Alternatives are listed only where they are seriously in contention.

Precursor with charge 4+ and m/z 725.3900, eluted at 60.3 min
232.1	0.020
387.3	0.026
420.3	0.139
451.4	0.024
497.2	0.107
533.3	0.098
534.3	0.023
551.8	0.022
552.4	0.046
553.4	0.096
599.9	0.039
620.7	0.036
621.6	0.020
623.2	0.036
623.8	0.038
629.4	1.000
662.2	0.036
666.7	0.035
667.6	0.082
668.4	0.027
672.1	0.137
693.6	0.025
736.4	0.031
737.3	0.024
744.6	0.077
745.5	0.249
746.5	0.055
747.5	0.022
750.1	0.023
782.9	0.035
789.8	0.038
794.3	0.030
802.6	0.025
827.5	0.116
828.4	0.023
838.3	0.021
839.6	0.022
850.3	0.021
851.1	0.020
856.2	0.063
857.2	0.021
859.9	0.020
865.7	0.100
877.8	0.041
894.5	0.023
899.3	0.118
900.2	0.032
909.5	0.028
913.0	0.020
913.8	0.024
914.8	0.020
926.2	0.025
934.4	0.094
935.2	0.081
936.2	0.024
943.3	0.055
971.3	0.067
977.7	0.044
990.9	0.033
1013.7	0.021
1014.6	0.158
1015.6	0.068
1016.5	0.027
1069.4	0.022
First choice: (+304.21)-DLPDGPDAPIDRQQYLRQEVLR
How sure: fairly confident, 90%
PTMs: an iTRAQ 8-plex tag on the N-terminus
Elemental formula: C119[13C]7H204N37[15N]O40
Error: +0.2 ppm
Explained intensity: 53%
Bonds covered: 7 of 21
Residues the ladder does not order: P3-D4, G5-D7, A8-D11, R12-Y15, L16-E19, V20-R22
Peaks accounted for:
y3 387.3
y7 913.8
y11(3+) 497.2
y15(2+) 943.3
y15(3+) 629.4
y21(3+) 827.5
b1 420.3
b2 533.3
b4 745.5
b7 1014.6
y15-H2O(2+) or y15-NH3(2+) 934.4
b2 13C 534.3
b4 13C 746.5
b7 13C 1015.6

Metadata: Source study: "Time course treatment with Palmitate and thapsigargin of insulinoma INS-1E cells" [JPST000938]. The sample derives from Rattus rattus. Recorded for this sample: material: INS-1E insulinoma cells; strain: INS-1E. The proteins were cleaved with trypsin. The fragmentation method was CID, and the measurements were made on LTQ Orbitrap Velos. Fragments were measured at unit resolution, so match them within 0.5 m/z.